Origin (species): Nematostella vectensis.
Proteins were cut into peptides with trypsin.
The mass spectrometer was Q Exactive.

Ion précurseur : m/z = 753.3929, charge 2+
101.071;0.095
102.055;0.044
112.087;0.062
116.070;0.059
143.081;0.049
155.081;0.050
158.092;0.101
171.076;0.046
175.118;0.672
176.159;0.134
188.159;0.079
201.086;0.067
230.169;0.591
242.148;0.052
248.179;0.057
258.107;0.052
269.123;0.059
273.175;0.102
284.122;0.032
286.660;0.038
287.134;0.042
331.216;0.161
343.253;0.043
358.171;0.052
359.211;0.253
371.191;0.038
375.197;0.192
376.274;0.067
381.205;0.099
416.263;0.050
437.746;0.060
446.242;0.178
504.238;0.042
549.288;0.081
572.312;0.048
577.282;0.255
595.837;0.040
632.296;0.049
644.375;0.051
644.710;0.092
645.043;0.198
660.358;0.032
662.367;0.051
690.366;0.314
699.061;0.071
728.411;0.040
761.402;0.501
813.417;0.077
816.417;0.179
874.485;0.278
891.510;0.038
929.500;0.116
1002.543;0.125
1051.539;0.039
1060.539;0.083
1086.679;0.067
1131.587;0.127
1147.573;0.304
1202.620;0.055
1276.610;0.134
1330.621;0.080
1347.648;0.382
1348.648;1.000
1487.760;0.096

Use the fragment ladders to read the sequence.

The precursor, m/z 753.3929 with charge state 2+, has neutral mass 1504.771 Da.

y ions read from the C-terminal end; the starting point is water plus a proton (19.018):
y1 175.118: +156.100 = R
y3 375.197: +200.079 = a gap (could be A + E, in either order)
y4 504.238: +129.041 = E
y5 632.296: +128.058 = Q
y7 816.417: +184.121 = a gap (could be A + L/I, in either order)
y8 929.500: +113.083 = L/I
y9 1060.539: +131.039 = M
y10 1147.573: +87.034 = S
The gap from the last y ion to the whole peptide (MH+) is 358.21, which corresponds to E with the terminal +229.16

b ladder (N-terminus first), start = proton (1.007):
b1 359.211: +358.204 = E with the terminal +229.16
b2 446.242: +87.031 = S
b3 577.282: +131.040 = M
b4 690.366: +113.084 = L/I
b5 761.402: +71.036 = A
b6 874.485: +113.083 = L/I
b7 1002.543: +128.058 = Q
b8 1131.587: +129.044 = E
b9 1202.620: +71.033 = A
Last b ion to whole peptide (MH+, less water): 285.15 = a gap (could be E + R, or V + W, in either order)

From b 1202.620, y 175.118 and the neutral mass: 129.05 = E

The spectrum is assigned to (+229.16)-ESMIALQEAER, calculated mass 1504.776 Da. These steps cannot tell L from I.

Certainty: 99%
Explained peaks:
101.071 Q immonium
102.055 E immonium
112.087 R-NH3 immonium
158.092 y1-NH3
175.118 y1
201.086 int(EA)
230.169 intact tag
242.148 int(LQ)
258.107 int(QE)
287.134 y2-NH3
331.216 a1
358.171 y3-NH3
359.211 b1
371.191 int(LQE)
375.197 y3
446.242 b2
504.238 y4
549.288 a3
577.282 b3
632.296 y5
662.367 a4
690.366 b4
761.402 b5
816.417 y7
874.485 b6
929.500 y8
1002.543 b7
1060.539 y9
1131.587 b8
1147.573 y10
1202.620 b9